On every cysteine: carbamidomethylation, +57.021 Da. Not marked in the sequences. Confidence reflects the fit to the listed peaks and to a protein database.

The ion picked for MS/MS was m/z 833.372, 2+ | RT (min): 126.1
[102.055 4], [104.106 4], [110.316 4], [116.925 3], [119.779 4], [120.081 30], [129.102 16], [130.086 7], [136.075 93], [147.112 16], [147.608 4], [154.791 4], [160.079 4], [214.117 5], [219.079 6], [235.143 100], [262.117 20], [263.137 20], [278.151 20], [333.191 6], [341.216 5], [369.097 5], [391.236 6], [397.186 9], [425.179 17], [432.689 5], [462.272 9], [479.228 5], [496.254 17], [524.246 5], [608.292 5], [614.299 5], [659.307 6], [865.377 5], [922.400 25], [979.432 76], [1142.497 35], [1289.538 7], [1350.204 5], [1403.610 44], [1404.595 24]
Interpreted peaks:
* 147.112 = y1 +K
* 278.151 = y2 +M
* 391.236 = y3 +L
* 462.272 = y4 +A
* 865.377 = y7 +CNE
* 922.400 = y8 +G
* 979.432 = y9 +G
* 1142.497 = y10 +Y
* 1403.610 = y13 +GGF
* 263.137 = b2 +YV
* 524.246 = b5 +GGF
* 129.102 = y1-18
* 130.086 = y1-17
* 235.143 = a2
* 496.254 = a5
* 214.117 = int. VGG
* 262.117 = int. GGF
* 425.179 = int. GGFY
* 102.055 = imm E
* 120.081 = imm F
* 136.075 = imm Y
Proposed peptide: YVGGFYGGCNEALMK
Confidence: near certain
Competing matches: -
Modifications: only the fixed ones | Calculated monoisotopic mass: 1664.7327 Da | Protein match: Dipeptidyl peptidase 1 (CTSC, P53634) | Protein positions: 347-361 | Residues whose order the peaks leave open: Y1-V2, G3-F5, C9-E11

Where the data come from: Origin (species): Homo sapiens. Conditions of this sample: material: colorectal tissue, microdissected cells (FFPE); clinical group: normal mucosa. Fragmentation mode: HCD.